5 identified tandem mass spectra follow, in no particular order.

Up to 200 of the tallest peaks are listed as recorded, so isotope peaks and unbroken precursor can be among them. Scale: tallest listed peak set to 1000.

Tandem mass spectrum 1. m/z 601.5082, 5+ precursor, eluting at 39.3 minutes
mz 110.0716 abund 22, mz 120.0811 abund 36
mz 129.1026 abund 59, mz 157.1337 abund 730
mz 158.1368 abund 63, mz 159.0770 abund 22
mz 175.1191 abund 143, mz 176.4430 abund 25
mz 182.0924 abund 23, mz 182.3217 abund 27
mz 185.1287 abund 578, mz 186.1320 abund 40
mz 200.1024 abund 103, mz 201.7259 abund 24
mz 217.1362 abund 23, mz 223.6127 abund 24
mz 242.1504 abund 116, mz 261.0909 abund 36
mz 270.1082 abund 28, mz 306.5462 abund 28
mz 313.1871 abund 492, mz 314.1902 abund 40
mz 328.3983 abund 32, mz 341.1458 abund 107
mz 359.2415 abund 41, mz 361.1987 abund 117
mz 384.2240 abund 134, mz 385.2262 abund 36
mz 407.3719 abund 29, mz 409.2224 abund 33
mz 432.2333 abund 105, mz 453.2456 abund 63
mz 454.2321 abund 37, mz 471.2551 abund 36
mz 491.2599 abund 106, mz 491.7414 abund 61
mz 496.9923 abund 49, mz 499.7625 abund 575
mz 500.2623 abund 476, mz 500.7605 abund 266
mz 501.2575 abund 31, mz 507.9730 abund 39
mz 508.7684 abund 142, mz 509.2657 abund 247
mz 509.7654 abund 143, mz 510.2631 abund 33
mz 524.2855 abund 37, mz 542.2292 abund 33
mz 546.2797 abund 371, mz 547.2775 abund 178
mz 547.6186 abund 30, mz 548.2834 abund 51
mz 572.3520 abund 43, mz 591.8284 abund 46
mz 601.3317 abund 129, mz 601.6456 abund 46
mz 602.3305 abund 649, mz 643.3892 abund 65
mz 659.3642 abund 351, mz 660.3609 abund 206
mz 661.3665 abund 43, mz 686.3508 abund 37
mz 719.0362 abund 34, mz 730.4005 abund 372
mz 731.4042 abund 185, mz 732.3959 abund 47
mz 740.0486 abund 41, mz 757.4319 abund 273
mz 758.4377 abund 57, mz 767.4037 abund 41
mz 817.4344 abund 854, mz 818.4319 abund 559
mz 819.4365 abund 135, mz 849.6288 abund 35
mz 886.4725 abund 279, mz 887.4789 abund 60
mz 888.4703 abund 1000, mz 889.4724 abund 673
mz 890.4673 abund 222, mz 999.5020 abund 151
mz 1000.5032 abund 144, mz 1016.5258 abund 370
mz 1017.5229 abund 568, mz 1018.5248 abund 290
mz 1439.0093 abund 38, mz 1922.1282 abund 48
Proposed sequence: C[Carbamidomethyl]PLPRPWALTFSYGRALQASALNAWR isolated at M+1
Probability correct: 85%
Alternative assignments: C[Carbamidomethyl]PLPRPWALTFSYGRALQ[Deamidated]ASALNAWR - 5%
Deamidation and a 13C precursor both add about 1 Da.
Intensity explained: 75%
What each peak is (best match): y1 +R at 175.1191, y2 +W at 361.1987, y3 +A at 432.2333, y4 +N at 546.2797, y5 +L at 659.3642, y6 +A at 730.4005, y7 +S at 817.4344, y7 2+ at 409.2224, y8 +A at 888.4703, y9 +Q at 1016.5258, y9 2+ at 508.7684, b7 2+ at 454.2321, y9-NH3 at 999.5020, y9-H2O 2+ at 499.7625, y11-H2O 2+ at 591.8284, int(AL-CO) at 157.1337, int(AS) at 159.0770, int(AL) at 185.1287, int(QA) at 200.1024, int(LQ) at 242.1504, int(ALQ) at 313.1871, int(ALQA) at 384.2240, immonium F at 120.0811, int(AL-CO) 13C at 158.1368, int(AL) 13C at 186.1320, int(ALQ) 13C at 314.1902, int(ALQA) 13C at 385.2262, y9-H2O 2+ 13C at 500.2623, y9-H2O 2+ 13C2 at 500.7605, y9-H2O 2+ 13C3 at 501.2575, y9 2+ 13C at 509.2657, y9 2+ 13C2 at 509.7654, y9 2+ 13C3 at 510.2631, y6 13C at 731.4042, y7 13C at 818.4319, y7 13C2 at 819.4365, y8 13C at 889.4724, y9-NH3 13C at 1000.5032, y9 13C at 1017.5229, y9 13C2 at 1018.5248

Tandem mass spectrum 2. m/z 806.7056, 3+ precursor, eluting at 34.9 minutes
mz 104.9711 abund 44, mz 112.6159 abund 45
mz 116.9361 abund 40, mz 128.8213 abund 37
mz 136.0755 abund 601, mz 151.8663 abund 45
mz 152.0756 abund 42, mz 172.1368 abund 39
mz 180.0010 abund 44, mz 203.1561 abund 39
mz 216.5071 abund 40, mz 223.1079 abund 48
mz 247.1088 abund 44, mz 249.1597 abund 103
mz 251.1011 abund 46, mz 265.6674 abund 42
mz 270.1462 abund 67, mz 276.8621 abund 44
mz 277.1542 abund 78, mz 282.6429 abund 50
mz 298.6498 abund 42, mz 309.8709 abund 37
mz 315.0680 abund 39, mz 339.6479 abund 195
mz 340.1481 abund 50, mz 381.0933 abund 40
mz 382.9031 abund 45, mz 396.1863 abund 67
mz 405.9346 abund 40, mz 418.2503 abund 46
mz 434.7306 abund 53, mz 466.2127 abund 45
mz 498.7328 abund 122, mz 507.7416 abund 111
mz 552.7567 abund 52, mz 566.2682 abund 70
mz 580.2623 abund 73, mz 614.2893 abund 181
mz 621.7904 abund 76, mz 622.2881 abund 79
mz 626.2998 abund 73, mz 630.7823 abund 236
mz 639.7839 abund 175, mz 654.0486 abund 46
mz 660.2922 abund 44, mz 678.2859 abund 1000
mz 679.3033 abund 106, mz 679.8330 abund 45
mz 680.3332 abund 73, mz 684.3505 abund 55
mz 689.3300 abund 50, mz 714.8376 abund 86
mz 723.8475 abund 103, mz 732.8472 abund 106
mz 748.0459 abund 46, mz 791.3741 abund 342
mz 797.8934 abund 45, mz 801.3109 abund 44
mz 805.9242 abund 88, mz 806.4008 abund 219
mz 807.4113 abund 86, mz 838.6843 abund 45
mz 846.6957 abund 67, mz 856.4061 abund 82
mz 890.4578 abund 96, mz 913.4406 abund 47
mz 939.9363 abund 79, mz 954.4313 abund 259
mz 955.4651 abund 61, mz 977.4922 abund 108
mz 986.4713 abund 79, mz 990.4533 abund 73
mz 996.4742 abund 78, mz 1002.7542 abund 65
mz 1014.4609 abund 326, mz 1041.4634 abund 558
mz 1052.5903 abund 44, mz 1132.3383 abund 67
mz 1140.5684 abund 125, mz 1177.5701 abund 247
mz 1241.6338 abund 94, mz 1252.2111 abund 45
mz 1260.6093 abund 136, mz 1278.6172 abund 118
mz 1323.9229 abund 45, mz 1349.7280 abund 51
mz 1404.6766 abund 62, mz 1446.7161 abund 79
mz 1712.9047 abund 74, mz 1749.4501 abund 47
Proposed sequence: ANIRDNGDGTYTVSYLPDM[Oxidation]SGR
Probability correct: 90%
Precursor mass error: +1.3 ppm; Intensity explained: 56%
What each peak is: y4 at 466.2127, y6 +PD at 678.2859, y6 2+ at 339.6479, y7 +L at 791.3741, y7 2+ at 396.1863, y8 +Y at 954.4313, y9 +S at 1041.4634, y12 +YTV at 1404.6766, b6 at 684.3505, b8 +GD at 856.4061, b10 +GT at 1014.4609, b10 2+ at 507.7416, b12 2+ +YT at 639.7839, b13 2+ +V at 689.3300, b14 2+ +S at 732.8472, y6-CH4SO at 614.2893, b10-H2O 2+ at 498.7328, b11-H2O 2+ at 580.2623, b12-H2O 2+ at 630.7823, b13-H2O 2+ at 680.3332, b14-H2O 2+ at 723.8475, a10 at 986.4713, int(SY-CO) at 223.1079, int(YL-CO) at 249.1597, int(SY) at 251.1011, int(YL) at 277.1542, immonium Y at 136.0755, y6 2+ 13C at 340.1481

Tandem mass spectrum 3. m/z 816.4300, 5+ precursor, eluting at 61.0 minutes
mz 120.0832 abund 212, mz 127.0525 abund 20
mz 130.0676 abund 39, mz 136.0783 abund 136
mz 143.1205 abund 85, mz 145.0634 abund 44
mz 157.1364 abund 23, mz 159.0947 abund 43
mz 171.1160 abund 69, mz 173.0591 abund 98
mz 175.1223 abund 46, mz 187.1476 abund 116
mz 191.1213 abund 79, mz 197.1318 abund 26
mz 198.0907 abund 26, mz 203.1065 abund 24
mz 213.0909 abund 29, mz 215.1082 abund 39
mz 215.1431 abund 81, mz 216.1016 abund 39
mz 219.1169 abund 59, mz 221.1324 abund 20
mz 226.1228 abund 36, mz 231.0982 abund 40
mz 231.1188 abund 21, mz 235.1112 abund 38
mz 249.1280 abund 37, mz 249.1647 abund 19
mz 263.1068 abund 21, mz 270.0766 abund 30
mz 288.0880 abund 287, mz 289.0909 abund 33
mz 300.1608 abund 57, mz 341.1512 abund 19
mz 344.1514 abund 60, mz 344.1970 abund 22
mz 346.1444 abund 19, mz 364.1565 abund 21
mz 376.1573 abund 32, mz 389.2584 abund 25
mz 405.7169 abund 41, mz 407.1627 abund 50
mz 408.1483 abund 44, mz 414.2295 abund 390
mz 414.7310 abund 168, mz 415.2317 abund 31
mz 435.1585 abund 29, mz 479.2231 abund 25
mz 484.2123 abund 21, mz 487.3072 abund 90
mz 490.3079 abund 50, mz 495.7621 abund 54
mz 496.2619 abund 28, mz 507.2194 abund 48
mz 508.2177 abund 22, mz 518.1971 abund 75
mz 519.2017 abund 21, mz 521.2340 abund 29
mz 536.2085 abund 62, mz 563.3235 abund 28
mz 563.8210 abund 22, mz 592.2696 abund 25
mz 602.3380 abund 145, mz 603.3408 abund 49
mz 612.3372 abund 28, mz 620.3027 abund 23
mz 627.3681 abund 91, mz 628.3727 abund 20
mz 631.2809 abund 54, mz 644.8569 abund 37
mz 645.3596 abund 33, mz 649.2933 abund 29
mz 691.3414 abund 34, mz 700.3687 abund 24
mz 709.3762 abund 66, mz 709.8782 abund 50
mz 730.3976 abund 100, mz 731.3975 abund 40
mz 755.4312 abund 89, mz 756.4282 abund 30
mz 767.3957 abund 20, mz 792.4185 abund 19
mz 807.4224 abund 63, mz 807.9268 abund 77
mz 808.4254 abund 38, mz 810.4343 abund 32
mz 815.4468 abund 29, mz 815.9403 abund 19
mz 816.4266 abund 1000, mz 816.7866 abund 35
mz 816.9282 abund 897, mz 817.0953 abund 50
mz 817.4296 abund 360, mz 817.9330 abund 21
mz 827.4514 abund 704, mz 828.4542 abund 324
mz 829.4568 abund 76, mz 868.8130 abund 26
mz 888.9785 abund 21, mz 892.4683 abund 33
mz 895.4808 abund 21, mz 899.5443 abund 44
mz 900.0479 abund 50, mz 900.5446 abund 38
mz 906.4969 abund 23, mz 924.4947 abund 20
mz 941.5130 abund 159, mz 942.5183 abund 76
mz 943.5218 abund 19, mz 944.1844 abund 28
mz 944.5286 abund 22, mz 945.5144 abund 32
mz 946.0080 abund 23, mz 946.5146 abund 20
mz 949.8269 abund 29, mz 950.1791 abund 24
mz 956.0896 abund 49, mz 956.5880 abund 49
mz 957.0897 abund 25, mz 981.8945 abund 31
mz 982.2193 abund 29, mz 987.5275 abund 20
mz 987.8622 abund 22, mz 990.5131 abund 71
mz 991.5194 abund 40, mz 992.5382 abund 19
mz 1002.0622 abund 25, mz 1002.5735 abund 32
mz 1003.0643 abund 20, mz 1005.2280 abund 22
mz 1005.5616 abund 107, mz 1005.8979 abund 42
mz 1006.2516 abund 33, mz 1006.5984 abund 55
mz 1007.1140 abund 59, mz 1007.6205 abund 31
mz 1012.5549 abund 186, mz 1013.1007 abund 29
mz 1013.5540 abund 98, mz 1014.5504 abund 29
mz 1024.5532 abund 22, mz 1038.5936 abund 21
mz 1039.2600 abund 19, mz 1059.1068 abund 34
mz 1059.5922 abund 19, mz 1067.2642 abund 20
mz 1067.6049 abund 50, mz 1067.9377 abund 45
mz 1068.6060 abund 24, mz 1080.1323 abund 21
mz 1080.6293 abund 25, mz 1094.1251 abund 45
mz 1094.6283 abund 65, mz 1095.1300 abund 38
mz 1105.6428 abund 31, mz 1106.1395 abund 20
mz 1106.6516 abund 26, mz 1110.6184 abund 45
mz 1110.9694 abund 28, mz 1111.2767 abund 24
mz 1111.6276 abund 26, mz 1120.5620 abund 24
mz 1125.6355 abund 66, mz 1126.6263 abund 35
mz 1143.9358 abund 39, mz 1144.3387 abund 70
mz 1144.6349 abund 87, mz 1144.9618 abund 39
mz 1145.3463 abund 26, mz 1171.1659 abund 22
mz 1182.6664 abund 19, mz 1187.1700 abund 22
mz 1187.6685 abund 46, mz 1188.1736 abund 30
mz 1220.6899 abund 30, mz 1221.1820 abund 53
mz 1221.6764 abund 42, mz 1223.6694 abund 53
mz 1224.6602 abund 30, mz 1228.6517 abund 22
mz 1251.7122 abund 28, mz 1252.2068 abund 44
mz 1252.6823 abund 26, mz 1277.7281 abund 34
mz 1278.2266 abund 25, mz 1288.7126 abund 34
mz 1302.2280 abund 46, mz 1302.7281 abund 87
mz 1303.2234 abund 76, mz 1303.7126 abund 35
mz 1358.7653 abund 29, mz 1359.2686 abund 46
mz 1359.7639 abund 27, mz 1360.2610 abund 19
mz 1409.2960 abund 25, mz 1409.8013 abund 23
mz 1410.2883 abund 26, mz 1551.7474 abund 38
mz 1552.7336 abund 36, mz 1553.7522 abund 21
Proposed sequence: DGDFTLTESVAILLYLTRKYKVPDYWYPQDLQAR
Probability correct: 90%
Precursor mass error: +6.1 ppm; Intensity explained: 36%
What each peak is: y1 +R at 175.1223, y4 +LQA at 487.3072, y5 +D at 602.3380, y6 +Q at 730.3976, y7 +P at 827.4514, y7 2+ at 414.2295, y8 +Y at 990.5131, y8 2+ at 495.7621, y12 at 1551.7474, y24 3+ at 1005.2280, y26 3+ +SV at 1067.2642, b2 +DG at 173.0591, b3 +D at 288.0880, b4 +F at 435.1585, b5 +T at 536.2085, b6 +L at 649.2933, y7-NH3 2+ at 405.7169, b3-H2O at 270.0766, b5-H2O at 518.1971, b6-H2O at 631.2809, a2 at 145.0634, a4 at 407.1627, int(VA-CO) at 143.1205, int(VA) at 171.1160, int(TL-CO) at 187.1476, int(VP) at 197.1318, int(PD) at 213.0909, int(TL) at 215.1431, int(FT-CO) at 221.1324, int(PQ) at 226.1228, int(FT-H2O) at 231.1188, int(DF-CO) at 235.1112, int(FT) at 249.1280, int(DF) at 263.1068, int(PQD) at 341.1512, int(DFT-H2O) at 346.1444, int(DFT) at 364.1565, int(PDY) at 376.1573, immonium F at 120.0832, immonium Y at 136.0783, immonium W at 159.0947, b3 13C at 289.0909, y7 2+ 13C at 414.7310, y7 2+ 13C2 at 415.2317, y8 2+ 13C at 496.2619, b5-H2O 13C at 519.2017, y5 13C at 603.3408, y6 13C at 731.3975, y7 13C at 828.4542, y7 13C2 at 829.4568, y8 13C at 991.5194, y26 3+ 13C at 1067.6049, y26 3+ 13C2 at 1067.9377

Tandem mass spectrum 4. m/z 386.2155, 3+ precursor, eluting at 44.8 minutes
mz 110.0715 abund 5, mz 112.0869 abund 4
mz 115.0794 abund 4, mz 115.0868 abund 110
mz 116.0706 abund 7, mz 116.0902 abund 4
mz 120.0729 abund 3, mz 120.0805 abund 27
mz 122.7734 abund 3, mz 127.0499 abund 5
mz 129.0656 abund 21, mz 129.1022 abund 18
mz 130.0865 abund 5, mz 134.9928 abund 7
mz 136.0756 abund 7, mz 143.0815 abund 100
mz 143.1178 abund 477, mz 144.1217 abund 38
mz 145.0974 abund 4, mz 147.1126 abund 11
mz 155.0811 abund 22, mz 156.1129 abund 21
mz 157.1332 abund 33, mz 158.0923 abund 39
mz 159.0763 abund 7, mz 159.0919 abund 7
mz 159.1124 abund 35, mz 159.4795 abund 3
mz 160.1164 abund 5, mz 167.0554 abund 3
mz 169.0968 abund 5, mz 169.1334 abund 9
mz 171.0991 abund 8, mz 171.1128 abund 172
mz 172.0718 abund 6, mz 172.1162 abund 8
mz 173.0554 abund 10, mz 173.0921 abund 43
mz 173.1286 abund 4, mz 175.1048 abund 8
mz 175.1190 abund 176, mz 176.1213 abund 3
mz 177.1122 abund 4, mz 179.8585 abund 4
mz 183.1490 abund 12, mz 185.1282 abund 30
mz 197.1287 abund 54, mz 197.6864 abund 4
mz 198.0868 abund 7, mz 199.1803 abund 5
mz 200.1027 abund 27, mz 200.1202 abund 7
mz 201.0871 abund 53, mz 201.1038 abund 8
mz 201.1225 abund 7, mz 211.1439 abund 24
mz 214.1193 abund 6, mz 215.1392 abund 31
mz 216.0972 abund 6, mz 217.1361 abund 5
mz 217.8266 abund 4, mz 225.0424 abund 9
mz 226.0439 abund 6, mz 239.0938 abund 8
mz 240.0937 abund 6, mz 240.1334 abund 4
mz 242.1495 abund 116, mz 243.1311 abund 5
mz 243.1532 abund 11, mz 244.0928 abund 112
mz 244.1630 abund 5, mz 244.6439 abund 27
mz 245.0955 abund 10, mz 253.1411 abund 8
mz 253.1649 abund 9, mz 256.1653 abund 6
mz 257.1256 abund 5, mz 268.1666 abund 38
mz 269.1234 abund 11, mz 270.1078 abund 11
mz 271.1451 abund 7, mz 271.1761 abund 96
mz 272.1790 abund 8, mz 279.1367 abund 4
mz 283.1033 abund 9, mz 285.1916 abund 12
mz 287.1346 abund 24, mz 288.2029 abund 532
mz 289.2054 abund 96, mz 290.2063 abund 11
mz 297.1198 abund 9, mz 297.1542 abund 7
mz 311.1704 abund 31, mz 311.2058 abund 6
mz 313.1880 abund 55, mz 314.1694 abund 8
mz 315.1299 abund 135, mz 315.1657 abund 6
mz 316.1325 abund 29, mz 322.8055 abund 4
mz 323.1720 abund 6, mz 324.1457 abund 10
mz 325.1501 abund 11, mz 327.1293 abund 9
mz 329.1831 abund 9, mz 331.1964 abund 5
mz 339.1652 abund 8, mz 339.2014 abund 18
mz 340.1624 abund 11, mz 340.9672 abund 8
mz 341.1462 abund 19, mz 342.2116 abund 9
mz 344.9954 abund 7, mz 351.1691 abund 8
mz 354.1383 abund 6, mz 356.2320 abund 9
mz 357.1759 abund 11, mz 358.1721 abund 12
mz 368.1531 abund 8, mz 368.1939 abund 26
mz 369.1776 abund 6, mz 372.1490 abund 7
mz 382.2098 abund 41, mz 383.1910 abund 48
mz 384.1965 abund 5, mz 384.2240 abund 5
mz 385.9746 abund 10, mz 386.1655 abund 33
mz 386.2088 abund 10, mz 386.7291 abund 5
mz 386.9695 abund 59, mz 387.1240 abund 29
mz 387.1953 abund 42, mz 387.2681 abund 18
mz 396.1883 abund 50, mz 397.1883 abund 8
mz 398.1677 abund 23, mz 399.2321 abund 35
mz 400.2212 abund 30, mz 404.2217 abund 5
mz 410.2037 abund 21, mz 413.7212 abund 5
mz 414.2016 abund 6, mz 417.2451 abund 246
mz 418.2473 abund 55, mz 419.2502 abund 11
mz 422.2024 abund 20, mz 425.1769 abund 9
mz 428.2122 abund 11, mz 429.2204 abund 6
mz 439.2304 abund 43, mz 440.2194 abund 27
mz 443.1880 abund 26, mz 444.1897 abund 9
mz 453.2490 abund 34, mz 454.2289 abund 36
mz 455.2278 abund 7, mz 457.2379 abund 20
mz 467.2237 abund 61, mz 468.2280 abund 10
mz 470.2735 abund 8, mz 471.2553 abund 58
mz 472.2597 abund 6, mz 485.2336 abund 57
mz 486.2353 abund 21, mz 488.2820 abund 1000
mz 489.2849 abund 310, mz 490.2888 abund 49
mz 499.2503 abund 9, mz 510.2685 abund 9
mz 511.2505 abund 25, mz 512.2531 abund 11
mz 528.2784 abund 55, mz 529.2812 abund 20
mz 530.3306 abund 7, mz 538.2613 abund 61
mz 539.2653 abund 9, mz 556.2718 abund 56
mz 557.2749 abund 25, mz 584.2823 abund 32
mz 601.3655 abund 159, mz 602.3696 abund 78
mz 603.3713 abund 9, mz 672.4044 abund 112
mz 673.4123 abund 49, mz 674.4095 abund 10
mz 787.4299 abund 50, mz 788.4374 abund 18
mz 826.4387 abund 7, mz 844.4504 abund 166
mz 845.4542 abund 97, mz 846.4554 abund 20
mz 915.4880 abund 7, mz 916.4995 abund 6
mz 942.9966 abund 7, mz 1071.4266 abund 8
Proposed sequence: GLAAGDAIAEIR
Probability correct: 99%
Precursor mass error: -0.1 ppm; Intensity explained: 78%
What each peak is: y1 +R at 175.1190, y2 +I at 288.2029, y3 +E at 417.2451, y4 +A at 488.2820, y4 2+ at 244.6439, y5 +I at 601.3655, y6 +A at 672.4044, y7 +D at 787.4299, y8 +G at 844.4504, y9 +A at 915.4880, b2 +GL at 171.1128, b3 +A at 242.1495, b4 +A at 313.1880, b6 +GD at 485.2336, b7 +A at 556.2718, y1-NH3 at 158.0923, y2-NH3 at 271.1761, y3-H2O at 399.2321, y3-NH3 at 400.2212, y3-H2O 2+ at 200.1202, y4-H2O at 470.2735, y4-NH3 at 471.2553, y8-H2O at 826.4387, y8-H2O 2+ at 413.7212, b6-H2O at 467.2237, b7-H2O at 538.2613, a2 at 143.1178, a4 at 285.1916, a6 at 457.2379, a7 at 528.2784, int(AA-CO) at 115.0868, int(AG) at 129.0656, int(AA) at 143.0815, int(LA-CO) at 157.1332, int(GD) at 173.0554, int(AE-CO) at 173.0921, int(LA) at 185.1282, int(AAG) at 200.1027, int(AE) at 201.0871, int(AGD) at 244.0928, int(LAA) at 256.1653, int(IAE) at 314.1694, int(AAGD) at 315.1299, int(GDAI) at 357.1759, immonium R-NH3 at 112.0869, int(AA-CO) 13C at 116.0902, a2 13C at 144.1217, b2 13C at 172.1162, y1 13C at 176.1213, int(AAG) 13C at 201.1038, b3 13C at 243.1532, int(AGD) 13C at 245.0955, y2-NH3 13C at 272.1790, y2 13C at 289.2054, y2 13C2 at 290.2063, int(AAGD) 13C at 316.1325, y3 13C at 418.2473, y3 13C2 at 419.2502, b6-H2O 13C at 468.2280, y4-NH3 13C at 472.2597, b6 13C at 486.2353, y4 13C at 489.2849, y4 13C2 at 490.2888, a7 13C at 529.2812, b7-H2O 13C at 539.2653, b7 13C at 557.2749, y5 13C at 602.3696, y5 13C2 at 603.3713, y6 13C at 673.4123, y6 13C2 at 674.4095, y7 13C at 788.4374, y8 13C at 845.4542, y8 13C2 at 846.4554, y9 13C at 916.4995

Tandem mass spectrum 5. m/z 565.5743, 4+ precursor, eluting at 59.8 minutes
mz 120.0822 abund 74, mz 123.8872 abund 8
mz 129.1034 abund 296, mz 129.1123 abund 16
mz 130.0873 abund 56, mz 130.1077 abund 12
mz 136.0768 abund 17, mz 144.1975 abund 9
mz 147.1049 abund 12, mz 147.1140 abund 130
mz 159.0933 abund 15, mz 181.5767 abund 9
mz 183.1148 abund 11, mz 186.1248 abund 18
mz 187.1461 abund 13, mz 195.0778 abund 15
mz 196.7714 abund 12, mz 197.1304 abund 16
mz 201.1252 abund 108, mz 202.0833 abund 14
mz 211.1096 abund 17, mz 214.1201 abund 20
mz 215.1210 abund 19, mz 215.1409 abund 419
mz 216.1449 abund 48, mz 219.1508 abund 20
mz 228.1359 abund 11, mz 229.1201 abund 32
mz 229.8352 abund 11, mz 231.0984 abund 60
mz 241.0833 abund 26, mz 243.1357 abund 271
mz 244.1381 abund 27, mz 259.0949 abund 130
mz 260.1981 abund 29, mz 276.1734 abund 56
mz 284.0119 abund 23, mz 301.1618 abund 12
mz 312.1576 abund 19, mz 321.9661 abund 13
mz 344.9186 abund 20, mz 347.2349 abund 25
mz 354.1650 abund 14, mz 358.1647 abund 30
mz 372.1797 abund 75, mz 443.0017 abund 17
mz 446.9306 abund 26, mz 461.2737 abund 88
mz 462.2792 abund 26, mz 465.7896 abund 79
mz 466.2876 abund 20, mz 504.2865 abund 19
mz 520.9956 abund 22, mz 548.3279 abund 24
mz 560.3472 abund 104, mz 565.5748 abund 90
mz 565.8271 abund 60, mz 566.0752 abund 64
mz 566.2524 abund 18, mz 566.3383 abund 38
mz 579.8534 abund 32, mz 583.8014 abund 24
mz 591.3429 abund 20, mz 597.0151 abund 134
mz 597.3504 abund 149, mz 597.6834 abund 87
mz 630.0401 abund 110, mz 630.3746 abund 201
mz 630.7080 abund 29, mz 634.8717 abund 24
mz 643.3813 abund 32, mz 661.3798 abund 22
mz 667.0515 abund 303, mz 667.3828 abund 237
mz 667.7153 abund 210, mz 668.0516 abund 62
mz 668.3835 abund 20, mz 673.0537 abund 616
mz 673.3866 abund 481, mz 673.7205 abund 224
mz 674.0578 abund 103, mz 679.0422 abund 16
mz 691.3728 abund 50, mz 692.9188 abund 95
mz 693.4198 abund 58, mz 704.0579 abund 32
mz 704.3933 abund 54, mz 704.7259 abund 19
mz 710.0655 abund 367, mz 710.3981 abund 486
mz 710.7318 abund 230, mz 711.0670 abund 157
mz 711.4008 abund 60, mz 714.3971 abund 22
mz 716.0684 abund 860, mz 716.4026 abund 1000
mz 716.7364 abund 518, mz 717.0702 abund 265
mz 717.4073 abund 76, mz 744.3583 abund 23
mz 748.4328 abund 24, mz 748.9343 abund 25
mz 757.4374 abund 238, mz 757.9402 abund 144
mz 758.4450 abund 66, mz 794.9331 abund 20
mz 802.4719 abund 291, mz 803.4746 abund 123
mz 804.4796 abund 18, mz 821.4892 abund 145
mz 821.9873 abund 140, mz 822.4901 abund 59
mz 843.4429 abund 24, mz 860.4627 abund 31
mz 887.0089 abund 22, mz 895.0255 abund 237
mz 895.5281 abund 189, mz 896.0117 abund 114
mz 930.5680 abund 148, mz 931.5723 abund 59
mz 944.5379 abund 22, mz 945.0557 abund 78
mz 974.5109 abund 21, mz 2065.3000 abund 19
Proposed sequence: IEEVFKEVQNLKEIVNSLK
Probability correct: 99%
Precursor mass error: +7.0 ppm; Intensity explained: 74%
What each peak is: y1 +K at 147.1140, y2 +L at 260.1981, y3 +S at 347.2349, y4 +N at 461.2737, y5 +V at 560.3472, y7 +EI at 802.4719, y8 +K at 930.5680, y8 2+ at 465.7896, y11 2+ +QNL at 643.3813, y12 2+ +V at 692.9188, y13 2+ +E at 757.4374, y14 2+ +K at 821.4892, y15 2+ +F at 895.0255, y15 3+ at 597.0151, y16 3+ +V at 630.0401, y17 3+ +E at 673.0537, y18 3+ +E at 716.0684, b2 +IE at 243.1357, b3 +E at 372.1797, y1-H2O at 129.1034, y1-NH3 at 130.0873, y11-NH3 2+ at 634.8717, y13-H2O 2+ at 748.4328, y13-NH3 2+ at 748.9343, b3-H2O at 354.1650, a2 at 215.1409, parent 4+ at 565.5748, int(SL-H2O) at 183.1148, int(VN-CO) at 186.1248, int(SL) at 201.1252, int(NS) at 202.0833, int(EV-H2O) at 211.1096, int(VN) at 214.1201, int(VQ) at 228.1359, int(EV) at 229.1201, int(EE-CO) at 231.0984, int(EE-H2O) at 241.0833, int(EE) at 259.0949, int(FK) at 276.1734, int(EEV) at 358.1647, int(EVFK) at 504.2865, immonium F at 120.0822, y1-H2O 13C at 130.1077, a2 13C at 216.1449, b2 13C at 244.1381, y4 13C at 462.2792, y8 2+ 13C at 466.2876, parent 4+ 13C at 565.8271, parent 4+ 13C2 at 566.0752, y15 3+ 13C at 597.3504, y15 3+ 13C2 at 597.6834, y16 3+ 13C at 630.3746, y16 3+ 13C2 at 630.7080, y17 3+ 13C at 673.3866, y17 3+ 13C2 at 673.7205, y17 3+ 13C3 at 674.0578, y12 2+ 13C at 693.4198, y18 3+ 13C at 716.4026, y18 3+ 13C2 at 716.7364, y18 3+ 13C3 at 717.0702, y13 2+ 13C at 757.9402, y13 2+ 13C2 at 758.4450, y7 13C at 803.4746, y7 13C2 at 804.4796, y14 2+ 13C at 821.9873, y14 2+ 13C2 at 822.4901, y15 2+ 13C at 895.5281, y8 13C at 931.5723

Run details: The analysed material came from Homo sapiens. The proteins underwent trypsin digestion. Frag. method: HCD.